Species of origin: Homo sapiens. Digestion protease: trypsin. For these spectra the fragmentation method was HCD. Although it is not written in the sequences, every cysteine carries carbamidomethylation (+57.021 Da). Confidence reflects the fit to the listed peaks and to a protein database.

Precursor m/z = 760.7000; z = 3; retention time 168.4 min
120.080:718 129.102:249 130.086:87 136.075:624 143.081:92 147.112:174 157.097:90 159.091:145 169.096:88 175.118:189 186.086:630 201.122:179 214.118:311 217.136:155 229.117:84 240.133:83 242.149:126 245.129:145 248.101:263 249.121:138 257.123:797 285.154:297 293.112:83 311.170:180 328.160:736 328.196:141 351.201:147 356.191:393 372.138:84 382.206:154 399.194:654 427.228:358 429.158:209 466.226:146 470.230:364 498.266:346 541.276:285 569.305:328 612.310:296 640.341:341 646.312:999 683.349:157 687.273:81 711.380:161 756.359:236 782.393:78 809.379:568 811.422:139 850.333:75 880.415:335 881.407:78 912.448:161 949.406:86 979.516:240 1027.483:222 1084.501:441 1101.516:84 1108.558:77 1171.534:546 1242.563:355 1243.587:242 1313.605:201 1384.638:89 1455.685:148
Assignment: [Carbamyl]-AAAAAAAAAAAAAAASGFAYPGTSER, confident
Modified residues: carbamylation on the N-terminus
Monoisotopic mass: 2279.0931 Da
Intensity explained: 60%
Protein: Homeobox protein Hox-D13 (HOXD13, P35453)
Location: 57-82
Neutral mass: 2279.078 Da
Order not fixed by the main ion series: A1-A2, P21-E25
Annotation: {"175.12": "y1", "646.31": "y6", "809.38": "y7", "880.42": "y8", "1027.48": "y9", "1084.50": "y10", "1171.53": "y11", "1242.56": "y12", "1313.61": "y13", "1384.64": "y14", "1455.69": "y15", "186.09": "b2", "257.12": "b3", "328.16": "b4", "399.19": "b5", "470.23": "b6", "541.28": "b7", "612.31": "b8", "683.35": "b9", "143.08": "internal-AA", "214.12": "internal-AAA", "285.15": "internal-AAAA", "120.08": "F immonium", "136.08": "Y immonium"}